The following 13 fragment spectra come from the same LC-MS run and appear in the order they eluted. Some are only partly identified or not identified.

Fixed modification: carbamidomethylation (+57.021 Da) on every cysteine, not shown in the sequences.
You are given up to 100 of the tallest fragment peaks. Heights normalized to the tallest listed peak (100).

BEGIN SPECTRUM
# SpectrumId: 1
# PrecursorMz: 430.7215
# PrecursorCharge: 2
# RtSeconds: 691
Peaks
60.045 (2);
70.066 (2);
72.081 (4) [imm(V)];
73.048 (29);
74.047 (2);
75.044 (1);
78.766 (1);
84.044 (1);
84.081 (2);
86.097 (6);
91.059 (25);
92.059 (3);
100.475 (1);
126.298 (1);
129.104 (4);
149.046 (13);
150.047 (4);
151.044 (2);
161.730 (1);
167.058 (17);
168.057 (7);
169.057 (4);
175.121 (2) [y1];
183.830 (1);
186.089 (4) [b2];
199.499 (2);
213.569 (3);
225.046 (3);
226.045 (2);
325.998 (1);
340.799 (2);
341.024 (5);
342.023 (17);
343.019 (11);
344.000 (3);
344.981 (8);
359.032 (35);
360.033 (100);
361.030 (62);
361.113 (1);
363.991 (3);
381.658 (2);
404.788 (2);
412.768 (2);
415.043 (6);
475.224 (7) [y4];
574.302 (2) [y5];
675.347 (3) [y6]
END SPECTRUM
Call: ANTVDNAR, 60%; alternatively something else, 40%

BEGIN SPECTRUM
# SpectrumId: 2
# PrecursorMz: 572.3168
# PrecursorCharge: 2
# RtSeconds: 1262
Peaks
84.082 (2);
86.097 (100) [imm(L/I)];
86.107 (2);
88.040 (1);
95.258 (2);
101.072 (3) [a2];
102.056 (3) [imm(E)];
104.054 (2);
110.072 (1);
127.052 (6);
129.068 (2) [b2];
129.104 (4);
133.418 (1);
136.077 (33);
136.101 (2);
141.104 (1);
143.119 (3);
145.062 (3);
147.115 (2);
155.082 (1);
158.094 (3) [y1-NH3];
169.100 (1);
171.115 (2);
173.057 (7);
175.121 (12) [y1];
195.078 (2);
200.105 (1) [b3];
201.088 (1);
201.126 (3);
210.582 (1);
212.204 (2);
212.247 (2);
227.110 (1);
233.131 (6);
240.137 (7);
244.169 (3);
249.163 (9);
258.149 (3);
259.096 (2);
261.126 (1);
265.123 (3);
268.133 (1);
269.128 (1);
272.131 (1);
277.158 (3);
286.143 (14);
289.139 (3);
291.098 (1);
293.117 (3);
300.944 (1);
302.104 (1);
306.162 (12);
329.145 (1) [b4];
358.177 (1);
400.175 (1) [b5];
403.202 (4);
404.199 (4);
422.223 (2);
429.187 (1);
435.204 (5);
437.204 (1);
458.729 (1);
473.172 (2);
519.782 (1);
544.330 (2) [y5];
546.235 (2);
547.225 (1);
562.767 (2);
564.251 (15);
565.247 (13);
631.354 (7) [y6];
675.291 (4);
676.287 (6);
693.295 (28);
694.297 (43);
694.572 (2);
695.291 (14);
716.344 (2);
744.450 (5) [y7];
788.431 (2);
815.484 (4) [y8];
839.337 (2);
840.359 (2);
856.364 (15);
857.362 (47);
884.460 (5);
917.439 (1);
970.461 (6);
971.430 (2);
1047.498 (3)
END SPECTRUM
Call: AGAEALSQAVAR, 55%; alternatively something else, 45%

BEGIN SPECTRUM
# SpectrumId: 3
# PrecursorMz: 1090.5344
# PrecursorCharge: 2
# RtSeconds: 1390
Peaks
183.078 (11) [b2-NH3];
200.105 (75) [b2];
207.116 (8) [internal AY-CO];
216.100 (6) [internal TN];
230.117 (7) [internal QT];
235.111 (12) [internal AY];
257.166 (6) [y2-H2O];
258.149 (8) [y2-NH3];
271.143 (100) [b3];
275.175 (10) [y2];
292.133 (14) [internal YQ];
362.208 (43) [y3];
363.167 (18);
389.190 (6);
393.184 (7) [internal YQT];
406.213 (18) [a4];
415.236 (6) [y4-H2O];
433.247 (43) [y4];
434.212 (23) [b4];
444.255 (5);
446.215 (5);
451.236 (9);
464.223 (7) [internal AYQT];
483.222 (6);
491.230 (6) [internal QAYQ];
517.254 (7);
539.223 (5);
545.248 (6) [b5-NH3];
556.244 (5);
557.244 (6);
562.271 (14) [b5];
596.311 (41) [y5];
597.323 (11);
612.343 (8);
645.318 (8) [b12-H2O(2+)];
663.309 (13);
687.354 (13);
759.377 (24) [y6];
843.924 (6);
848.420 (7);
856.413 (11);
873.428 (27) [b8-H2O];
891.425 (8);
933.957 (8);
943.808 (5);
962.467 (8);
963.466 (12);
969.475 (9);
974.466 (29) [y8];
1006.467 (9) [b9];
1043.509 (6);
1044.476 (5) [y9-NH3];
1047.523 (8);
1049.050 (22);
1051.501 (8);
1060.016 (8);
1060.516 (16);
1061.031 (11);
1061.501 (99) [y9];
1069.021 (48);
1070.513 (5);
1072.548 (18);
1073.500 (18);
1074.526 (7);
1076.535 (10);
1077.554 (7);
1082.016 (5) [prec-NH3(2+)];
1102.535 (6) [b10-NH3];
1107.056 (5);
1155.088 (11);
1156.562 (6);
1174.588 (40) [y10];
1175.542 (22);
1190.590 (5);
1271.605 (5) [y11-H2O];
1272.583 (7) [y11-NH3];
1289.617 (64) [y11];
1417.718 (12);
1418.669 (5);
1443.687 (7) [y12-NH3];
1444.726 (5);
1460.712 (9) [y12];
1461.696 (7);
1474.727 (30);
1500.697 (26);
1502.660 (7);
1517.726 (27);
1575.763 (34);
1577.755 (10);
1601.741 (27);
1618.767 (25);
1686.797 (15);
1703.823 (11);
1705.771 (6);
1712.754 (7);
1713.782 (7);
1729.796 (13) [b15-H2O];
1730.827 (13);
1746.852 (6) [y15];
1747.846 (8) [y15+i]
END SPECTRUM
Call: AQAYQTGK[Carbamyl]DISTNYYASQK, 90%

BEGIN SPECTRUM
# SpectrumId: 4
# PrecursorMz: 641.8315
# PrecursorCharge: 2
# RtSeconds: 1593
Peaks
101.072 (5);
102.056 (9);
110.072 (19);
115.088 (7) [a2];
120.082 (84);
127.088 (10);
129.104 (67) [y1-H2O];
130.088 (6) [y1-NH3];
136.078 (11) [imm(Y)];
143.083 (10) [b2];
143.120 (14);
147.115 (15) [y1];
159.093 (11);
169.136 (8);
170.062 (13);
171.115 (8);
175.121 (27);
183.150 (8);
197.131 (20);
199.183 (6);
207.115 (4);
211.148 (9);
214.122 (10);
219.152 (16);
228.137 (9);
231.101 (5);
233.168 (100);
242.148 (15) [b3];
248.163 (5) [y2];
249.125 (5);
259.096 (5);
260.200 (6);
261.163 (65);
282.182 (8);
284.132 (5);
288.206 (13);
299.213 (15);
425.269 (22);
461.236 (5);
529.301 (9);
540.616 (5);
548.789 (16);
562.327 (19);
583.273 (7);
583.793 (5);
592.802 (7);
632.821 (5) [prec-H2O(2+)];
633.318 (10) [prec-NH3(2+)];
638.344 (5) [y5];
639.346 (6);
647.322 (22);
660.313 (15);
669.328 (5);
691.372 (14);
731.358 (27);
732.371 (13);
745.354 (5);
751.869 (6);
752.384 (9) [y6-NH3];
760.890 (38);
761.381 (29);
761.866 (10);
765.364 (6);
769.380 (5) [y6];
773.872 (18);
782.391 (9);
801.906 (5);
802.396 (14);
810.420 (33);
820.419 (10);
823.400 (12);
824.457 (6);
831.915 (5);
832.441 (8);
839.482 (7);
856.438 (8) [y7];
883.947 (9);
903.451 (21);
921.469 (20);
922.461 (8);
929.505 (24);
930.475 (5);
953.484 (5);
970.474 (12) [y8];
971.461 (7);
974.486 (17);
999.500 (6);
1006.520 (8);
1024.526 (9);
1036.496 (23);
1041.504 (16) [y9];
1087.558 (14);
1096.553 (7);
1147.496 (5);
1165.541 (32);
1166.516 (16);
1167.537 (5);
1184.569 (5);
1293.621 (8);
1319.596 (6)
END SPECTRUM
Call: AAVANSMNYLTK, 85%; alternatively something else, 15%

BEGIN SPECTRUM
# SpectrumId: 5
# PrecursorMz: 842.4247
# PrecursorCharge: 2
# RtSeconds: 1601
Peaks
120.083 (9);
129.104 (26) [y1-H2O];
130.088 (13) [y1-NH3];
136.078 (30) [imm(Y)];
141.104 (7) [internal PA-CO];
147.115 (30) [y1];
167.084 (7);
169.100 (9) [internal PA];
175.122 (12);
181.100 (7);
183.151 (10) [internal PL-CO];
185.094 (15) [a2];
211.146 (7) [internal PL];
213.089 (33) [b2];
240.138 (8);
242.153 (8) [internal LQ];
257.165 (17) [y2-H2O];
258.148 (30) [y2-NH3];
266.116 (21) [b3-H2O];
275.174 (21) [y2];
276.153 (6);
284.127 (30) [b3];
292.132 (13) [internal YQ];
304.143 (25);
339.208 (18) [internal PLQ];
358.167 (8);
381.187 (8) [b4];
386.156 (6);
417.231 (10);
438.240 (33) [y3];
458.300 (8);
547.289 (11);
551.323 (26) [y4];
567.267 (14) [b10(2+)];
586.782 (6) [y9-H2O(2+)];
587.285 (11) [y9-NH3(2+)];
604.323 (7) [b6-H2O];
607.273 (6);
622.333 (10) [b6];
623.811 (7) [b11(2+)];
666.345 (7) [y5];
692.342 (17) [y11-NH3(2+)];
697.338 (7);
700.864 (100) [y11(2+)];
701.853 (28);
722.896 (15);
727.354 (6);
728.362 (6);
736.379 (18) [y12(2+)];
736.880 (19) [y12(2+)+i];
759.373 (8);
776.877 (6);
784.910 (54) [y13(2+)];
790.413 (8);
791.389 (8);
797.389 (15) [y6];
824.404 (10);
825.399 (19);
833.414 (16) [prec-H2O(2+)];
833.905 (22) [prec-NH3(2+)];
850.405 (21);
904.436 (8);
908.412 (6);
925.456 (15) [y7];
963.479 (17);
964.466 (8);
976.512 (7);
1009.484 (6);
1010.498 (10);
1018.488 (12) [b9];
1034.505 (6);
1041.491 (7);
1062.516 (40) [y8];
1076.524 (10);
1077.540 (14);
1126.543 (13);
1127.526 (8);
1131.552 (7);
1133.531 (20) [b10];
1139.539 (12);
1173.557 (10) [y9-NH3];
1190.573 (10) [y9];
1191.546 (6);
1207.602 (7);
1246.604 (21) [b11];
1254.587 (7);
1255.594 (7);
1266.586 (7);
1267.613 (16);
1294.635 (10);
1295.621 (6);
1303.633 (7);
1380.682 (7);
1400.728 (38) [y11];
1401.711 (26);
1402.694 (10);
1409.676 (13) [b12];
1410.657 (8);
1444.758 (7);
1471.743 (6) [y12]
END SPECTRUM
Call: DPAPLQHQMDIYQK, 99%

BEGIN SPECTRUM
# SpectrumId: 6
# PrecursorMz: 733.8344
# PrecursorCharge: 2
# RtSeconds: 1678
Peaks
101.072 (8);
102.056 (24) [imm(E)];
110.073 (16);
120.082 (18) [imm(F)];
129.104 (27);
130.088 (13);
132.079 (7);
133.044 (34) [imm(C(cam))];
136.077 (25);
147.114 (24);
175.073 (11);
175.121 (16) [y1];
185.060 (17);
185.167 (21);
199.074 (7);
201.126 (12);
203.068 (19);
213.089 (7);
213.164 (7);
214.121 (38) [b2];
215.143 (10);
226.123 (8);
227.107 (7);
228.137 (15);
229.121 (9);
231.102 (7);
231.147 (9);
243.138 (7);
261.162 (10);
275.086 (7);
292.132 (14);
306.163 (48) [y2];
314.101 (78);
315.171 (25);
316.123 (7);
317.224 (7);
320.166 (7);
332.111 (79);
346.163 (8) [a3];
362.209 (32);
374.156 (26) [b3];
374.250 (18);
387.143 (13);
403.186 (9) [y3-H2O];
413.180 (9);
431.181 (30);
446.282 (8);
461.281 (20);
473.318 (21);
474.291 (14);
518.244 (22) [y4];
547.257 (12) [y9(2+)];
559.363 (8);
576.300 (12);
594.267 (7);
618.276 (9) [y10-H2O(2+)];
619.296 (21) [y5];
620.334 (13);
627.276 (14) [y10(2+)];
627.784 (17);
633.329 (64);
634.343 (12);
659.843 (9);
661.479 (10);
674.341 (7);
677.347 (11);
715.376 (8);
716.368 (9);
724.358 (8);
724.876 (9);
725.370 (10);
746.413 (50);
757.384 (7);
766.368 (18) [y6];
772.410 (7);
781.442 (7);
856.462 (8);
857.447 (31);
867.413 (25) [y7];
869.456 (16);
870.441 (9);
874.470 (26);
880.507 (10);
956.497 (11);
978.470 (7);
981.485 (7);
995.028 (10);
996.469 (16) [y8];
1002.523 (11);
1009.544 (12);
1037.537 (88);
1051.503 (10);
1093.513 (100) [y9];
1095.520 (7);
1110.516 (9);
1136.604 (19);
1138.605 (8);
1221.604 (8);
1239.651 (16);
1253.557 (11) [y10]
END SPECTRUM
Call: VNCPETFTPDMR, 99%

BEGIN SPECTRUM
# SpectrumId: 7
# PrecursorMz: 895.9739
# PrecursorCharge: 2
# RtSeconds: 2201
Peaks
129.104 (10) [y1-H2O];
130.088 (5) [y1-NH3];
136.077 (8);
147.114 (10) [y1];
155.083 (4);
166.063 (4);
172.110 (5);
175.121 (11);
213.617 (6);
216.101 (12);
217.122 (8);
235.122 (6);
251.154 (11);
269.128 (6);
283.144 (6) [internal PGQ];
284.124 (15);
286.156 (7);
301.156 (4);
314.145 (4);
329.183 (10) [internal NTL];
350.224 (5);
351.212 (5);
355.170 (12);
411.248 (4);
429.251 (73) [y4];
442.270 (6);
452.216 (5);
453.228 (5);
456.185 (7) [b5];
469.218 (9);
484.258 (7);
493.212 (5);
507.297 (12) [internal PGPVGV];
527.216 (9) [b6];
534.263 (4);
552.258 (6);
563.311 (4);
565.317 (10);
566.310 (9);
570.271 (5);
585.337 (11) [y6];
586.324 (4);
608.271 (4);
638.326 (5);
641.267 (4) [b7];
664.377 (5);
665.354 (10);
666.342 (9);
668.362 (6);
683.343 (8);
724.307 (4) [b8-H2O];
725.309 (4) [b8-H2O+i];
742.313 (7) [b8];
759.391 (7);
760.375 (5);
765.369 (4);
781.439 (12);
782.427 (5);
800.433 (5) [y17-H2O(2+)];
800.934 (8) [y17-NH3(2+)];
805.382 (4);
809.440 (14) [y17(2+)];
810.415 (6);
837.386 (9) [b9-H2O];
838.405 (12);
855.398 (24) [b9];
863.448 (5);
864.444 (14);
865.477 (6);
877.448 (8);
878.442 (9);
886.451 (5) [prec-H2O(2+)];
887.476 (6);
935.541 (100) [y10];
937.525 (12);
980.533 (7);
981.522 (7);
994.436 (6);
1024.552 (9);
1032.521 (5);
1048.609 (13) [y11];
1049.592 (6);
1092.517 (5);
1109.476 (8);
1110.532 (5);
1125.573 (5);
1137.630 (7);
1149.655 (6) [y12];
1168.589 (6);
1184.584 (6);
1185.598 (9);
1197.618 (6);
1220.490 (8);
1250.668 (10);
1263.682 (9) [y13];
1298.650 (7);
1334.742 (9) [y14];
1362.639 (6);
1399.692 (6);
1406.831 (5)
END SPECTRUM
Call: GDPGEANTLPGPVGVPGQK at M+1, 99%

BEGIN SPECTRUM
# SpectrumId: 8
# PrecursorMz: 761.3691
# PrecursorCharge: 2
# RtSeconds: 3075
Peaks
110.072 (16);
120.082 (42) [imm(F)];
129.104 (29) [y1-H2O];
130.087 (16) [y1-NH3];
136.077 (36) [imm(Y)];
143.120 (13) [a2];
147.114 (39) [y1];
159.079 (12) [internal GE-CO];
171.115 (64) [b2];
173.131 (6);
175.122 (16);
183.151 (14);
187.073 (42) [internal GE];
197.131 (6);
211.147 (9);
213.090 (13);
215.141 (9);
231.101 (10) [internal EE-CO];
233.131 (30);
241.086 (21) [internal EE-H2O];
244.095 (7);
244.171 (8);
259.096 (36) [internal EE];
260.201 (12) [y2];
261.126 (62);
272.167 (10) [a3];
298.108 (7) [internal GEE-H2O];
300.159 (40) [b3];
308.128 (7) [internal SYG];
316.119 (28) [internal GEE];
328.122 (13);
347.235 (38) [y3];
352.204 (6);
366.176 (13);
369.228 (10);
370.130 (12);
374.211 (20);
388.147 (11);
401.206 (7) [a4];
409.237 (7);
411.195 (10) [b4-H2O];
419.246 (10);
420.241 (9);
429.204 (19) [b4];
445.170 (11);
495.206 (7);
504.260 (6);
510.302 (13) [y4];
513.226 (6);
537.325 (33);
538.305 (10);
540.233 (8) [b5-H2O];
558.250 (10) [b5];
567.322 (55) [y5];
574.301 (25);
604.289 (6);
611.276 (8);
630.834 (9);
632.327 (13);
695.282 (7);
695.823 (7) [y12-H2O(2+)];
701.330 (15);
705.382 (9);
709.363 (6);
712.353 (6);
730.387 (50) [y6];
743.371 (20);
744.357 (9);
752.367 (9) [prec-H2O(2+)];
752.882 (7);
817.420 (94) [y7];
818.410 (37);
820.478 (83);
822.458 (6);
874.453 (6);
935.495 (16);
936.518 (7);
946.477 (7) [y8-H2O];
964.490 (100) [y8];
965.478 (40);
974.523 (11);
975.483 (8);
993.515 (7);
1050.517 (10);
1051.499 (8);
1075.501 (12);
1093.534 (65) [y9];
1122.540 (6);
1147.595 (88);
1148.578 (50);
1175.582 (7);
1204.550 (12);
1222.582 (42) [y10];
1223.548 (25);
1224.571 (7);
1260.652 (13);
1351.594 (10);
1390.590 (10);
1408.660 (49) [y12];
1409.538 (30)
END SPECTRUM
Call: LGEEEFSYGYSLK, 99%

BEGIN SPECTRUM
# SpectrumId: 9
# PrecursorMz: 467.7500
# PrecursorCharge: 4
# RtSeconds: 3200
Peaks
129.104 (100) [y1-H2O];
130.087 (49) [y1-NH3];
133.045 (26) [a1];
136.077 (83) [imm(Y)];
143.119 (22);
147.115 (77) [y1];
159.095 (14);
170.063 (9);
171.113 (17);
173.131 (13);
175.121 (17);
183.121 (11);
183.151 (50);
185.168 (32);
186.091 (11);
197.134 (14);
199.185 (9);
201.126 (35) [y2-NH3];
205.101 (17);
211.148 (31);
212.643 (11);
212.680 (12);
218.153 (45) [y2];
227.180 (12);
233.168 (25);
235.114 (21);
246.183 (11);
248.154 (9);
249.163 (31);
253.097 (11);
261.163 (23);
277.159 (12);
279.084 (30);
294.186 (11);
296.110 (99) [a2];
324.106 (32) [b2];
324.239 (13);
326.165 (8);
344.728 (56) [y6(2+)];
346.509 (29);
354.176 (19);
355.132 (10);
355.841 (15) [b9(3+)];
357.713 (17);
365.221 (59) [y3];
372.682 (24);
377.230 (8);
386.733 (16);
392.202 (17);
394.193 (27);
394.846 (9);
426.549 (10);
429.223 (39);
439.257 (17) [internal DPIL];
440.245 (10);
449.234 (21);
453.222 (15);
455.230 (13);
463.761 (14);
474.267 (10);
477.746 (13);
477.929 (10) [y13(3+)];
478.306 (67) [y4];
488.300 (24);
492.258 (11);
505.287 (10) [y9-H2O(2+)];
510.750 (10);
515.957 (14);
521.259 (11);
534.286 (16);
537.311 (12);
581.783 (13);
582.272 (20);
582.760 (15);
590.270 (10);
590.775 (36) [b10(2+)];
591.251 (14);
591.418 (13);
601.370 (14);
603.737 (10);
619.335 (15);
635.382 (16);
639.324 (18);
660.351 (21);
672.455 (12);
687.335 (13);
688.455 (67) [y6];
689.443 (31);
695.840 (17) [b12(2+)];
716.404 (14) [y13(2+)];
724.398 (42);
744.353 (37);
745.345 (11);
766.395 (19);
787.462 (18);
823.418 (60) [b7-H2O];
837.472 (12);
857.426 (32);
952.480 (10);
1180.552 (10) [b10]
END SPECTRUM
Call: CYLGPHLSHDPILFAK, 99%

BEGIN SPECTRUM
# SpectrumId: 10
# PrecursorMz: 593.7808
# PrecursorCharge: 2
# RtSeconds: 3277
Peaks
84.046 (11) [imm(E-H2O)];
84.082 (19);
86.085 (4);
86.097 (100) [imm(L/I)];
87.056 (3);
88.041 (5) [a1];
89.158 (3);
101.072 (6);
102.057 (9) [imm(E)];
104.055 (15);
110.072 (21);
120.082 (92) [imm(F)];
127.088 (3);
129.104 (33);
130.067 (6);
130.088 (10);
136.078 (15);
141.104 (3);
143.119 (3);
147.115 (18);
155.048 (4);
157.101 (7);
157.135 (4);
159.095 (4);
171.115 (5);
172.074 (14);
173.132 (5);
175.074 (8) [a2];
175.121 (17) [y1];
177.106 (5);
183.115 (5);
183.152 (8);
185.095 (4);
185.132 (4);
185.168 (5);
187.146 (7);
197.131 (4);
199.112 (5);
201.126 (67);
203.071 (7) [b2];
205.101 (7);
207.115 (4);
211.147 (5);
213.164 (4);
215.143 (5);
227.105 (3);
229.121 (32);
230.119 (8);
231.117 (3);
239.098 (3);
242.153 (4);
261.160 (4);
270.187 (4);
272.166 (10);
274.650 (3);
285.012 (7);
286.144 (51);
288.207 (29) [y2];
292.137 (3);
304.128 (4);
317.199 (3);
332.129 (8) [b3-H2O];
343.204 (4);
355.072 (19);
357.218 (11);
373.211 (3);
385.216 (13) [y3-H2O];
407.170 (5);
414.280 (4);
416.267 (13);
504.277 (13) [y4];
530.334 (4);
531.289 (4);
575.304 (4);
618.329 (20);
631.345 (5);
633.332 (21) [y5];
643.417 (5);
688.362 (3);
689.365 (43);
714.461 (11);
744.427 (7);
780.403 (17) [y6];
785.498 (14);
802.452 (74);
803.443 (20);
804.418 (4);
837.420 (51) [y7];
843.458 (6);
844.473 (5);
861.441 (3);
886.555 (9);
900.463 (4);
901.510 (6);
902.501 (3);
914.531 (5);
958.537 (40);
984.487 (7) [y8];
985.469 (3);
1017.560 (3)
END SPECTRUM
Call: DSFGFETDLR, 99%

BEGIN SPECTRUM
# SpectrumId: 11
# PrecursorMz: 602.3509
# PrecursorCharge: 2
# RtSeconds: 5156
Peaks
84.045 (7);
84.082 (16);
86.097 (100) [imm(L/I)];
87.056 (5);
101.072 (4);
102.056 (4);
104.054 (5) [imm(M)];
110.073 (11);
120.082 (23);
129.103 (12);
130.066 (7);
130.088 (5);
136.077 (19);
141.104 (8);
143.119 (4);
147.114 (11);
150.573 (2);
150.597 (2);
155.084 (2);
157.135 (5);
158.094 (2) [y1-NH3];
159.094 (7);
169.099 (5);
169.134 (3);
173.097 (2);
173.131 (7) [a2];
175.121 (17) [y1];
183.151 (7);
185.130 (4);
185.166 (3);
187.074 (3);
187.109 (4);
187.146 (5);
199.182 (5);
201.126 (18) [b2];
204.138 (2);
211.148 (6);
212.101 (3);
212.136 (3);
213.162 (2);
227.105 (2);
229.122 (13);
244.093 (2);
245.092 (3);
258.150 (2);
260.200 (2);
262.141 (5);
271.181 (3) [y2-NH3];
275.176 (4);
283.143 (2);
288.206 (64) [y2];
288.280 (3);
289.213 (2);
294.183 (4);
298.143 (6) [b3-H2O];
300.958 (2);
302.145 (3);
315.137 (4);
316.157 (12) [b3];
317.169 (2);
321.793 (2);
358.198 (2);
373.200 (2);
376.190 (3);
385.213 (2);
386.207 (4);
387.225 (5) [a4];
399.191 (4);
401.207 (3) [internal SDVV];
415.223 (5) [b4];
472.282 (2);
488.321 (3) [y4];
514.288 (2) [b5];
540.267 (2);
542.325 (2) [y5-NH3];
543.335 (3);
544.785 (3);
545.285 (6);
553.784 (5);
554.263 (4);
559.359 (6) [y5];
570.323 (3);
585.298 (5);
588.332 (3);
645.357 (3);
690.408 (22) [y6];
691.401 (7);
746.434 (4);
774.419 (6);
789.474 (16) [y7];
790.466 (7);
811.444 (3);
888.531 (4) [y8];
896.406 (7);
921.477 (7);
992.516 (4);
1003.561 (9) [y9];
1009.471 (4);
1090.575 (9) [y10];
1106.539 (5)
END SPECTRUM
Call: ISDVVMASLLR, 99%

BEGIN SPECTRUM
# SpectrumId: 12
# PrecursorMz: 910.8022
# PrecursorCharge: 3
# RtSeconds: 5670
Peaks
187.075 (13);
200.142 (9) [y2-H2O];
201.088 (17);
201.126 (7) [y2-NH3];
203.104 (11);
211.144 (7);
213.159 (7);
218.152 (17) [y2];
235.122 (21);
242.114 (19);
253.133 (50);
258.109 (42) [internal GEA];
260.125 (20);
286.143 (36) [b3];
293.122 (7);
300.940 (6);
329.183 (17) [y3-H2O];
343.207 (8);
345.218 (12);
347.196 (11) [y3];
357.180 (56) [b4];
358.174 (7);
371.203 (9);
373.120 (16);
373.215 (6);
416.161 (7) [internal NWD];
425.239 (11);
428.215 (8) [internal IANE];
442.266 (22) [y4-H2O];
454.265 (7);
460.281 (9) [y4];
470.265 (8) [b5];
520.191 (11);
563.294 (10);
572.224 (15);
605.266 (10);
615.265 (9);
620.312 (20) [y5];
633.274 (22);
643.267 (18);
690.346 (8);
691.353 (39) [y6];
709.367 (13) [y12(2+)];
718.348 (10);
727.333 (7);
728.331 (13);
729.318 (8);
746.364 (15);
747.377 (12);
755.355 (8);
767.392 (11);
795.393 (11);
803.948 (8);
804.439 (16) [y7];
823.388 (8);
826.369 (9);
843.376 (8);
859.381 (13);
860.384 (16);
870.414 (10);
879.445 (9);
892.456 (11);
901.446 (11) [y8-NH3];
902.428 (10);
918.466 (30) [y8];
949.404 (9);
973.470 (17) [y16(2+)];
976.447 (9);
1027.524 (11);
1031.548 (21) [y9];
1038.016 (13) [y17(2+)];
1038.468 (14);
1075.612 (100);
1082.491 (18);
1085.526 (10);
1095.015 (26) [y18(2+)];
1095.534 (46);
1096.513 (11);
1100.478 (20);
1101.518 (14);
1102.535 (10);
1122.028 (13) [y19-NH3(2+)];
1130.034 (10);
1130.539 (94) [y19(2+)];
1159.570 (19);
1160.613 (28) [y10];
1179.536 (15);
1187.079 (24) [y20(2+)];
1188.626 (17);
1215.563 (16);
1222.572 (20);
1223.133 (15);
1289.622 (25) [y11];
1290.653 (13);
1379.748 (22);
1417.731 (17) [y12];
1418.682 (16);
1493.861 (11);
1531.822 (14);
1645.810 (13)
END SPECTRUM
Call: VGEAIANENWDLKEEINIACIEAK at M+1, 98%

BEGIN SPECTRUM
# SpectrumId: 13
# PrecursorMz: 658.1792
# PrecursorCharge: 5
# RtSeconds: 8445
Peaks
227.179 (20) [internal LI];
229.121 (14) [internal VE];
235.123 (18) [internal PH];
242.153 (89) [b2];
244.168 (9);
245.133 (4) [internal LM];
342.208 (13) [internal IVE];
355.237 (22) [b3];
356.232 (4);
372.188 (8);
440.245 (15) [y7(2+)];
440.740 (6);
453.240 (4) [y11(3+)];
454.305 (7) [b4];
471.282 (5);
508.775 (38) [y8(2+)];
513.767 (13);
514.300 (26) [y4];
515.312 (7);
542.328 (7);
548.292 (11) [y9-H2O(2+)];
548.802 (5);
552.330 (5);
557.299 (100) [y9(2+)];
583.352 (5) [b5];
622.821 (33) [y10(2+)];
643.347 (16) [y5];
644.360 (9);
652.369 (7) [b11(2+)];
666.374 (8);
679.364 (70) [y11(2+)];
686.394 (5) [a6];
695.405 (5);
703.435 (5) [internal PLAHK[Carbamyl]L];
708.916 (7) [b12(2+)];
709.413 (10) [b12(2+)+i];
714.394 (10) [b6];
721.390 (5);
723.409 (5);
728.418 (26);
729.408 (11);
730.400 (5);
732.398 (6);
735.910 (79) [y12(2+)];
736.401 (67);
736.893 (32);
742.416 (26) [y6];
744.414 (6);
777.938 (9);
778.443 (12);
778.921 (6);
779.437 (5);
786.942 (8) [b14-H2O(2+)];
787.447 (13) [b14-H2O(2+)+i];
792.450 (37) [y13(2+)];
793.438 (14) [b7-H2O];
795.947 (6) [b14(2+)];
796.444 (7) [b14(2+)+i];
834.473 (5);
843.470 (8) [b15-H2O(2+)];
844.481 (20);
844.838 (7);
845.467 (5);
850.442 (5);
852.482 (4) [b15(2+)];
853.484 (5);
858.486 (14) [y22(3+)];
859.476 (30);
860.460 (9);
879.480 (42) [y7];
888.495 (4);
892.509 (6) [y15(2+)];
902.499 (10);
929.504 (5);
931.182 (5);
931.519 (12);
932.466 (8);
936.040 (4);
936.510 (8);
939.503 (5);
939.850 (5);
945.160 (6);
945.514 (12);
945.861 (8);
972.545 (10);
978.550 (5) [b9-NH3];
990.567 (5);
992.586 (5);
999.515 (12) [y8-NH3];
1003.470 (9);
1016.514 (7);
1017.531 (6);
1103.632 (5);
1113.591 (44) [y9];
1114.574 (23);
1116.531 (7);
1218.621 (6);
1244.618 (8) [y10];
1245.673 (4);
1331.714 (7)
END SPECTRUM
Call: LQIVEMPLAHK[Carbamyl]LSSLIILMPHHVEPLER, 80%; alternatively something else, 20%

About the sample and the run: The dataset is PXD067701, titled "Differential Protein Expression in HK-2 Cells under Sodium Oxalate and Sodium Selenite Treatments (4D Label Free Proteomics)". The sample analysed here came from Homo sapiens. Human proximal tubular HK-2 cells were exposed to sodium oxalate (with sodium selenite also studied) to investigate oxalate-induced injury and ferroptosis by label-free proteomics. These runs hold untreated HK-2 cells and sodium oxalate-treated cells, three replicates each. Conditions of this sample: strain: HK-2; material: cells. Cleavage enzyme: trypsin. Instrument: Q Exactive, HCD.